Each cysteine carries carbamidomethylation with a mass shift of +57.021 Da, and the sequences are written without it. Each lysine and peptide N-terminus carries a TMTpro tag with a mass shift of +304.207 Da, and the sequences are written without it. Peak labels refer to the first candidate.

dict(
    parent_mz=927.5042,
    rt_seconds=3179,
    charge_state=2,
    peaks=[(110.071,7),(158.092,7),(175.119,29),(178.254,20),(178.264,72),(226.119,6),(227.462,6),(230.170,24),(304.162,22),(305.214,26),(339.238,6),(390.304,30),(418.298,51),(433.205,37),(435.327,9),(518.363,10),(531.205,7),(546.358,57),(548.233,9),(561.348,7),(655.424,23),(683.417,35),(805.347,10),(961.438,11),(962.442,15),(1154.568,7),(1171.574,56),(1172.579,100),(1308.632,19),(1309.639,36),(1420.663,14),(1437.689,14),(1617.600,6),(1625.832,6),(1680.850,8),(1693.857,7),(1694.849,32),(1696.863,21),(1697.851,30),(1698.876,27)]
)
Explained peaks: 175.119 = y1 +R; 304.162 = y2 +E; 433.205 = y3 +E; 548.233 = y4 +D; 805.347 = y6 +AW; 961.438 = y8 +GV; 1171.574 = y10 +PL; 1308.632 = y11 +H; 418.298 = b1 +L; 546.358 = b2 +Q; 683.417 = b3 +H; 158.092 = y1-NH3; 531.205 = y4-NH3; 390.304 = a1; 518.363 = a2; 655.424 = a3; 110.071 = Imm-H; 305.214 = whole tag
Proposed peptides:
1. LQHPLGVAWDEER | 0.90
PTMs: only the fixed ones; Intensity explained: 49%; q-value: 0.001; From protein: NHL repeat-containing protein 2 (Nhlrc2, Q8BZW8); Protein positions: 474-486

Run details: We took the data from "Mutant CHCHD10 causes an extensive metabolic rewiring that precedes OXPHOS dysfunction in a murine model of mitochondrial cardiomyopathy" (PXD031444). The sample was sourced from Mus musculus. Peptides were produced with trypsin as the protease. Acquisition: HCD on Orbitrap Fusion Lumos.